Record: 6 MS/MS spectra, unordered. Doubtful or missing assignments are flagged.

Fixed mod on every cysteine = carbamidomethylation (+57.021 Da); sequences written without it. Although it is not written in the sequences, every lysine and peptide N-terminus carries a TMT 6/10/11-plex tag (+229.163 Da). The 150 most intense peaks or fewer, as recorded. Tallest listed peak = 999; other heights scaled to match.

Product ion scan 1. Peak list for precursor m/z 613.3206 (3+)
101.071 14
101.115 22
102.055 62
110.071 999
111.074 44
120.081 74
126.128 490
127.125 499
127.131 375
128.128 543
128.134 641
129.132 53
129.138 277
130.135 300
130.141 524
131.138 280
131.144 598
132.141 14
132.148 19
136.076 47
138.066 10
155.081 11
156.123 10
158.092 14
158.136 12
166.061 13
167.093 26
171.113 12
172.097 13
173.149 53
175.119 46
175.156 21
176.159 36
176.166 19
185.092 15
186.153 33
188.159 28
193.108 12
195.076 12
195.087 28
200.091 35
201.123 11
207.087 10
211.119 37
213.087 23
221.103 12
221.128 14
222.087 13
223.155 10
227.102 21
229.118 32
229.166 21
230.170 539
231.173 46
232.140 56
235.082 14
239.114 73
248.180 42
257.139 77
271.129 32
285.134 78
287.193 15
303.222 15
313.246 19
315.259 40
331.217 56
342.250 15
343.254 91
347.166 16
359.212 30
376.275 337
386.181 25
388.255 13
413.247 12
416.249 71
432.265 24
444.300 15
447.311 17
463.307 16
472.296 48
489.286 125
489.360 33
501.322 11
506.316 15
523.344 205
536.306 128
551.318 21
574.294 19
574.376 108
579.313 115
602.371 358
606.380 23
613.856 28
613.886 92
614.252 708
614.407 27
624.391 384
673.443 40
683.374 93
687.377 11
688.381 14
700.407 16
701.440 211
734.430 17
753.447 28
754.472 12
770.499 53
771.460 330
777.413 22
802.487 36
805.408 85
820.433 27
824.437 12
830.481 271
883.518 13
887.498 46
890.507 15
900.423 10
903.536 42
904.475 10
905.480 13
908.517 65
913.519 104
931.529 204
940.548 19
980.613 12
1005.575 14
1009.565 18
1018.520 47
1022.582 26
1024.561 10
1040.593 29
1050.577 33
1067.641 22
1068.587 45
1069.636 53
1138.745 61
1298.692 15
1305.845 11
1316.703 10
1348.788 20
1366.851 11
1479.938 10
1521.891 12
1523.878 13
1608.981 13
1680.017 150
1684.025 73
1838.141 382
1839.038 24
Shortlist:
* WYPEVNHFCK (confidence 0.99)
Explained peaks:
  102.055 E immonium
  110.071 H immonium
  111.074 H immonium isotope
  120.081 F immonium
  126.128 tag reporter
  127.125 tag reporter
  127.131 tag reporter
  128.128 tag reporter
  128.134 tag reporter
  129.132 tag reporter
  129.138 tag reporter
  130.135 tag reporter
  130.141 tag reporter
  131.138 tag reporter
  131.144 tag reporter
  132.141 tag reporter isotope
  132.148 tag reporter isotope
  136.076 Y immonium
  230.170 whole tag
  231.173 whole tag isotope
  376.275 y1+
  388.255 a1+
  416.249 b1+
  536.306 y2+
  551.318 a2+
  579.313 b2+
  683.374 y3+
  777.413 a4+
  805.408 b4+
  820.433 y4+
  904.475 b5+
  1018.520 b6+

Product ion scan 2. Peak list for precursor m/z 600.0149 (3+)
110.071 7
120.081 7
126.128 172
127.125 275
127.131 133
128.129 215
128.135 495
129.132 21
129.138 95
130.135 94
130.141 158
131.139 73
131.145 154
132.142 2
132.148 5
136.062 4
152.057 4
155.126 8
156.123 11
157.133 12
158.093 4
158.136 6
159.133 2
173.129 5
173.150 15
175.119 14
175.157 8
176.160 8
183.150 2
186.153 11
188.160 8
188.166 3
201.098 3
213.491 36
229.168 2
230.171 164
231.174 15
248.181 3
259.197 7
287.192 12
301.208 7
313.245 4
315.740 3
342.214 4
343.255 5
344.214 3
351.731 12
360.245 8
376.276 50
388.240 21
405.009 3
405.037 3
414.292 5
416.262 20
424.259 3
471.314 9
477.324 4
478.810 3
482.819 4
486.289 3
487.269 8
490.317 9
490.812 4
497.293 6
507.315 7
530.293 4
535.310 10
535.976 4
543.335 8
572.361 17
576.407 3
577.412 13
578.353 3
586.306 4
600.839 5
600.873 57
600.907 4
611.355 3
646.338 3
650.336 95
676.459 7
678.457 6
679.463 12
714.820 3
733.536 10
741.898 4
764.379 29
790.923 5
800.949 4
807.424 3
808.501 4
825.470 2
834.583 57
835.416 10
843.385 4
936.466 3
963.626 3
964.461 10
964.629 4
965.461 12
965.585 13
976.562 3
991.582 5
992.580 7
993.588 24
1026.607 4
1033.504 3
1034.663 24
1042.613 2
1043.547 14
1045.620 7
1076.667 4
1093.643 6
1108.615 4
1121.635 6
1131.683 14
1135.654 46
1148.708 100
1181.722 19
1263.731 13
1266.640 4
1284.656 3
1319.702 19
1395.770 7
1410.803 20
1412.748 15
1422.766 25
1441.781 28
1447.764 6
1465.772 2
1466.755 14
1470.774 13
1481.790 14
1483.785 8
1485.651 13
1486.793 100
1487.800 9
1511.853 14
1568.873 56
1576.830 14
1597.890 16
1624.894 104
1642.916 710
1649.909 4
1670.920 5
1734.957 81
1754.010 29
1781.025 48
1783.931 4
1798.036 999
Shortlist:
* GTFDNAETKK (confidence 0.99)
Explained peaks:
  120.081 F immonium
  126.128 tag reporter
  127.125 tag reporter
  127.131 tag reporter
  128.129 tag reporter
  128.135 tag reporter
  129.132 tag reporter
  129.138 tag reporter
  130.135 tag reporter
  130.141 tag reporter
  131.139 tag reporter
  131.145 tag reporter
  132.142 tag reporter isotope
  132.148 tag reporter isotope
  230.171 whole tag
  231.174 whole tag isotope
  259.197 a1+
  287.192 b1+
  360.245 a2+
  376.276 y1+
  388.240 b2+
  507.315 a3+
  535.310 b3+
  650.336 b4+
  733.536 y2+
  764.379 b5+
  807.424 a6+
  834.583 y3+
  835.416 b6+
  936.466 a7+
  963.626 y4+
  964.461 b7+
  964.629 y4+ isotope
  1034.663 y5+
  1131.683 y6-NH3+
  1148.708 y6+
  1263.731 y7+
  1410.803 y8+
  1422.766 b9+
  1511.853 y9+
  1798.036 p+

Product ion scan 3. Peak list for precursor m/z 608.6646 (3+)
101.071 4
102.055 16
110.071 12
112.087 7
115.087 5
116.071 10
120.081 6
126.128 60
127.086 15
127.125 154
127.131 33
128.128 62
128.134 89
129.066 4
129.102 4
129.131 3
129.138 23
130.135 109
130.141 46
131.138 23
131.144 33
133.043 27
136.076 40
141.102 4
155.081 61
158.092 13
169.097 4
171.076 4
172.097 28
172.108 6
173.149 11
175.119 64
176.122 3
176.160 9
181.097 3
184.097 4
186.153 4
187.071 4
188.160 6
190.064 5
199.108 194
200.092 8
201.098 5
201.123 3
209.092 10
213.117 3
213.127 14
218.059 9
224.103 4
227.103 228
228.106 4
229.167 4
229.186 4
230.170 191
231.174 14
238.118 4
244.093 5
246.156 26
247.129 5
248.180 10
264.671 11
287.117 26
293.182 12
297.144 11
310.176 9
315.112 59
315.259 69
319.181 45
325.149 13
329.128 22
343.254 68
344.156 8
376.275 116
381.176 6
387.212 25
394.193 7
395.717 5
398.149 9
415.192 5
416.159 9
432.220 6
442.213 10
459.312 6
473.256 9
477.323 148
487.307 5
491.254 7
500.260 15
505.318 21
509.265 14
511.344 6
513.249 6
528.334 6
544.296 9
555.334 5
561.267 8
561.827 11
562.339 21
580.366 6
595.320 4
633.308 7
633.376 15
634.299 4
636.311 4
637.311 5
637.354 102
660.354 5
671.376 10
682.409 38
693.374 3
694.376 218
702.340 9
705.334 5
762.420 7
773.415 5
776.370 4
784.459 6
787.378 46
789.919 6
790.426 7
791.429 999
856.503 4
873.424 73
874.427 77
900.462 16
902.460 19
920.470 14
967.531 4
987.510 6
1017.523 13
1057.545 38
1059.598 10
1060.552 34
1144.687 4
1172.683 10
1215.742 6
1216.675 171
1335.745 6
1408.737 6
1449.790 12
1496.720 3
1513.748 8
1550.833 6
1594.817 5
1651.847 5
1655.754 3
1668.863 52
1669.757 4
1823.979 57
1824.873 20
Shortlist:
* WNGDKLYNEAR (confidence 0.90)
Explained peaks:
  102.055 E immonium
  112.087 R-NH3 immonium
  126.128 tag reporter
  127.125 tag reporter
  127.131 tag reporter
  128.128 tag reporter
  128.134 tag reporter
  129.131 tag reporter
  129.138 tag reporter
  130.135 tag reporter
  130.141 tag reporter
  131.138 tag reporter
  131.144 tag reporter
  136.076 Y immonium
  158.092 y1-NH3+
  175.119 y1+
  176.122 y1+ isotope
  230.170 whole tag
  231.174 whole tag isotope
  246.156 y2+
  561.827 y7++
  634.299 y5-H2O+
  702.340 b4+
  789.919 b9++
  790.426 b9++ isotope
  1059.598 b5+
  1144.687 a6+
  1172.683 b6+
  1335.745 b7+
  1408.737 y10+
  1449.790 b8+
  1823.979 p+

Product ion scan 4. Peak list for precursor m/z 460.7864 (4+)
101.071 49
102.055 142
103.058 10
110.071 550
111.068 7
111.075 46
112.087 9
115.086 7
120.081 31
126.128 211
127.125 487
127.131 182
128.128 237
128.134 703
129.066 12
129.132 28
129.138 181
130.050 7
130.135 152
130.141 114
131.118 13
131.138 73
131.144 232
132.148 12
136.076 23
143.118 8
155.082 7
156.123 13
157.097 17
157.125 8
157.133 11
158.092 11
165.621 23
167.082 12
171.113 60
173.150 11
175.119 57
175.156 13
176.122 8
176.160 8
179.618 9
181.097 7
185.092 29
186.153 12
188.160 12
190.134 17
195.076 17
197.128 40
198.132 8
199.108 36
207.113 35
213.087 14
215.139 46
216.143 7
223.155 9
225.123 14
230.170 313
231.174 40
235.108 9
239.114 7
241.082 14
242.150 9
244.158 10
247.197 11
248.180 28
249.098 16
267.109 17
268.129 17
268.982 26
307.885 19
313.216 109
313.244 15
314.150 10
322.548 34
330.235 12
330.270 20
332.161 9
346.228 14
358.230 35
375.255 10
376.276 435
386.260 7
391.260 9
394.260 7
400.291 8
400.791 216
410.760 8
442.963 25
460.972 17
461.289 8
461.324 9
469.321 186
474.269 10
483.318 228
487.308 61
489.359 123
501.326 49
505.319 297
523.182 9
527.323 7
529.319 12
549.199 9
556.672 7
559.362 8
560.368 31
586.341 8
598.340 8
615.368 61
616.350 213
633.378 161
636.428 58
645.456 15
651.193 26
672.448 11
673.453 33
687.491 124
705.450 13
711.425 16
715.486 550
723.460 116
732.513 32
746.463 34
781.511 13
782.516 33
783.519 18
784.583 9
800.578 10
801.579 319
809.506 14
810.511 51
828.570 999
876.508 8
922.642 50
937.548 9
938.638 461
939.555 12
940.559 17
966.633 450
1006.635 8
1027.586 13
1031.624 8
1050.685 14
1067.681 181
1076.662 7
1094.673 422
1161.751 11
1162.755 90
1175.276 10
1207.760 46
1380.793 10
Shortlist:
* QKLHELQEK (confidence 0.99)
Explained peaks:
  101.071 Q immonium
  102.055 E immonium
  103.058 E immonium isotope
  110.071 H immonium
  111.075 H immonium isotope
  126.128 tag reporter
  127.125 tag reporter
  127.131 tag reporter
  128.128 tag reporter
  128.134 tag reporter
  129.132 tag reporter
  129.138 tag reporter
  130.135 tag reporter
  130.141 tag reporter
  131.138 tag reporter
  131.144 tag reporter
  132.148 tag reporter isotope
  230.170 whole tag
  231.174 whole tag isotope
  239.114 int HE-CO
  242.150 int LQ
  244.158 y2-H2O++
  249.098 int HE-H2O
  267.109 int HE
  322.548 b4+++
  330.235 a1+
  358.230 b1+
  376.276 y1+
  483.318 b4++
  487.308 y2-H2O+
  505.319 y2+
  615.368 y3-H2O+
  616.350 y3-NH3+
  633.378 y3+
  687.491 a2+
  715.486 b2+
  746.463 y4+
  800.578 a3+
  828.570 b3+
  1076.662 b5-H2O+
  1094.673 b5+
  1207.760 b6+

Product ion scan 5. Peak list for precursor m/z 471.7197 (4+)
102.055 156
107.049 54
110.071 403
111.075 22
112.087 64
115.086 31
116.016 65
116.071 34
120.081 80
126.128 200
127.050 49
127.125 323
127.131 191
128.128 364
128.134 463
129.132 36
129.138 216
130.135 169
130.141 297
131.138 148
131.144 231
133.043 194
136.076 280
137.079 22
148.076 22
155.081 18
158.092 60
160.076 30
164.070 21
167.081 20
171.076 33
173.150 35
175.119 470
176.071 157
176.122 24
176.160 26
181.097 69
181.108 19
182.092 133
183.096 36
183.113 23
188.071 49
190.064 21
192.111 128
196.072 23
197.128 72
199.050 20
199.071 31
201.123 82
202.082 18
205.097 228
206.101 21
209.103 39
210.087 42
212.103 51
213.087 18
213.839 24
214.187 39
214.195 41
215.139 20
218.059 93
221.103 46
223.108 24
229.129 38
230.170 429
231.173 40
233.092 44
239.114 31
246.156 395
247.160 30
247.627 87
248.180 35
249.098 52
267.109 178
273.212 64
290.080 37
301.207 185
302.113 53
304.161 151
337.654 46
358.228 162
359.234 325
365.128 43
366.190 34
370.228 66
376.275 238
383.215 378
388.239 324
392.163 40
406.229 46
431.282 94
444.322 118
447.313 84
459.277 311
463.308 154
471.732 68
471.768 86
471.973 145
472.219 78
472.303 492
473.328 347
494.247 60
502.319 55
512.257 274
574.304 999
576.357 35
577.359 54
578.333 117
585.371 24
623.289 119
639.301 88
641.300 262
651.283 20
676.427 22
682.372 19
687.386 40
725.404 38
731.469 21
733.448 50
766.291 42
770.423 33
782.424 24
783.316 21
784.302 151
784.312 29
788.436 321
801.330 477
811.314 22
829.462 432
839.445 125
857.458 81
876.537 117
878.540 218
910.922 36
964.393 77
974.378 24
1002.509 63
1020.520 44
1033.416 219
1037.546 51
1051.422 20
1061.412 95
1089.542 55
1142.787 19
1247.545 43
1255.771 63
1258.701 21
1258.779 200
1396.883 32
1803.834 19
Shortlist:
* AASDLM(ox)SYCEQHAR (confidence 0.85)
* ASADLM(ox)SYCEQHAR (confidence 0.10)
The order of two neighbouring residues is in doubt.
Explained peaks for the first candidate:
  102.055 E immonium
  110.071 H immonium
  111.075 H immonium isotope
  112.087 R-NH3 immonium
  126.128 tag reporter
  127.125 tag reporter
  127.131 tag reporter
  128.128 tag reporter
  128.134 tag reporter
  129.132 tag reporter
  129.138 tag reporter
  130.135 tag reporter
  130.141 tag reporter
  131.138 tag reporter
  131.144 tag reporter
  133.043 C(cam) immonium
  136.076 Y immonium
  137.079 Y immonium isotope
  158.092 y1-NH3+
  175.119 y1+
  176.122 y1+ isotope
  192.111 y3++
  229.129 y2-NH3+
  230.170 whole tag
  231.173 whole tag isotope
  246.156 y2+
  247.160 y2+ isotope
  247.627 y4-NH3++
  273.212 a1+
  301.207 b1+
  366.190 y3-NH3+
  383.215 y3+
  392.163 y6-NH3++
  431.282 a3+
  459.277 b3+
  494.247 y4-NH3+
  574.304 b4+
  623.289 y5-NH3+
  687.386 b5+
  770.423 b6-CH4SO+
  783.316 y6-NH3+
  857.458 b7-CH4SO+
  1020.520 b8-CH4SO+
  1033.416 y8-NH3+

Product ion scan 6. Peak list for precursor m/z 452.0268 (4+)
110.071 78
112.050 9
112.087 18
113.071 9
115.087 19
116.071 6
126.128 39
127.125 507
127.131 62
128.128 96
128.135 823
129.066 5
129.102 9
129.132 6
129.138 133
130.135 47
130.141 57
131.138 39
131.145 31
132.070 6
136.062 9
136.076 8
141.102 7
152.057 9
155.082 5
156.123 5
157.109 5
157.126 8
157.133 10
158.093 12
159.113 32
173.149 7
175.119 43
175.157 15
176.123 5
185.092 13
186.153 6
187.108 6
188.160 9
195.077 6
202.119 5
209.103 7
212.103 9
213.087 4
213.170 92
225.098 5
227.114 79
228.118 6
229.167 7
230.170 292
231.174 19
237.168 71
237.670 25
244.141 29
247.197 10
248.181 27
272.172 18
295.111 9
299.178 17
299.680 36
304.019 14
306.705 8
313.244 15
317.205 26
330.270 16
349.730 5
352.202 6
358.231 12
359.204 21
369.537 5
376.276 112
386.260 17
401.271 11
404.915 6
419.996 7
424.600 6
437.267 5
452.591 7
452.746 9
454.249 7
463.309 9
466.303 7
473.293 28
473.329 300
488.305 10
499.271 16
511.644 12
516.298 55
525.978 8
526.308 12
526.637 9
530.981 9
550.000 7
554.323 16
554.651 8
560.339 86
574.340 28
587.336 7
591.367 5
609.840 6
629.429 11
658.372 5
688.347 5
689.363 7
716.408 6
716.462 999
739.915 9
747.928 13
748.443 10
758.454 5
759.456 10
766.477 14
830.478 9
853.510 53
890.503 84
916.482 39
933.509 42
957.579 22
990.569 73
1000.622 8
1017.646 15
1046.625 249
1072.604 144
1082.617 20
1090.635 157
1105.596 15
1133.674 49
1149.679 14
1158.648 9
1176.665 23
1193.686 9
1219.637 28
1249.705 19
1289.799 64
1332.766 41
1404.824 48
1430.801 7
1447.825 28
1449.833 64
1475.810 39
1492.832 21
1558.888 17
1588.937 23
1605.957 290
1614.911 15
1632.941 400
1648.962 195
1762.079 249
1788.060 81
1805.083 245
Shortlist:
* VIDTTTLPVYPK (confidence 0.55)
Explained peaks:
  126.128 tag reporter
  127.125 tag reporter
  127.131 tag reporter
  128.128 tag reporter
  128.135 tag reporter
  129.132 tag reporter
  129.138 tag reporter
  130.135 tag reporter
  130.141 tag reporter
  131.138 tag reporter
  131.145 tag reporter
  136.076 Y immonium
  230.170 whole tag
  231.174 whole tag isotope
  237.168 y2++
  237.670 y2++ isotope
  376.276 y1+
  473.293 y6++
  473.329 y2+
  574.340 y8++
  759.456 b5+
  1332.766 b10+
  1805.083 p+

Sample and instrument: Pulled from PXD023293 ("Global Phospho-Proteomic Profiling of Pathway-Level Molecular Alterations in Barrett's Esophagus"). Derived from Homo sapiens. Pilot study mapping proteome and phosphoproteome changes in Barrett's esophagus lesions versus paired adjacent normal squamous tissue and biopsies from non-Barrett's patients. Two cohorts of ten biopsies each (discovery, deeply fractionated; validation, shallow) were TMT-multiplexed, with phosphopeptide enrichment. The digesting enzyme was trypsin. Acquired on Q Exactive HF-X. These are deconvoluted peaks, so an ion of higher charge, the precursor included, can appear at its 1+ m/z.